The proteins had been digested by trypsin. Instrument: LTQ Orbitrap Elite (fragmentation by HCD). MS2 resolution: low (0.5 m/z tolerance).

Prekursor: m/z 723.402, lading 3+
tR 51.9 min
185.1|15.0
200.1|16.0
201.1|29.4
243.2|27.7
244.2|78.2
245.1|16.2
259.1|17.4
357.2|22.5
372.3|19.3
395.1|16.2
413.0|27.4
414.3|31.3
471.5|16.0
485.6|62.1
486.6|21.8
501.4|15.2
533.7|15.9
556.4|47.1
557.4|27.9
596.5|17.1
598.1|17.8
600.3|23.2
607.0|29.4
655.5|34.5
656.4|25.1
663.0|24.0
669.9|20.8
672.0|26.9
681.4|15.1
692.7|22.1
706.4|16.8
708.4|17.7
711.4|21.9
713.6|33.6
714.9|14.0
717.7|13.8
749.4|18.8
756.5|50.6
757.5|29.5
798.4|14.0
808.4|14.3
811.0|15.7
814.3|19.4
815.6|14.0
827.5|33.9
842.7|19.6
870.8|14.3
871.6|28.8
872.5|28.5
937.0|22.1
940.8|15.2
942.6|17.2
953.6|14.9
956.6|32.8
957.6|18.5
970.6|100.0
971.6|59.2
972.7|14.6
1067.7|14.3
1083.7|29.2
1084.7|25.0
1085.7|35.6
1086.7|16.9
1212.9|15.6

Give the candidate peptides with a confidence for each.
1) ETNRVLTGVIEEATVAAGLPK (0.99)

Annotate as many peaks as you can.
243.2 → y5(2+)
244.2 → y2
357.2 → y3 or b6(2+)
414.3 → y4
485.6 → b9(2+) or y5
501.4 → b4
556.4 → y6
598.1 → b11-18(2+)
600.3 → b5
607.0 → b11(2+)
655.5 → y7
713.6 → b6
717.7 → precursor-18(3+)
756.5 → y8
827.5 → y9
842.7 → b16(2+)
871.6 → b8
953.6 → b9-17
956.6 → y10
957.6 → y10 M+1
970.6 → b9
971.6 → b9 M+1
1067.7 → y11-18
1083.7 → b10
1084.7 → b10 M+1
1085.7 → y11
1086.7 → y11 M+1

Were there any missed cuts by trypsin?
missed=1; after R4.

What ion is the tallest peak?
For m/z 970.6, the assignment is b9: the first 9 residues (ETNRVLTGV), charge 1+.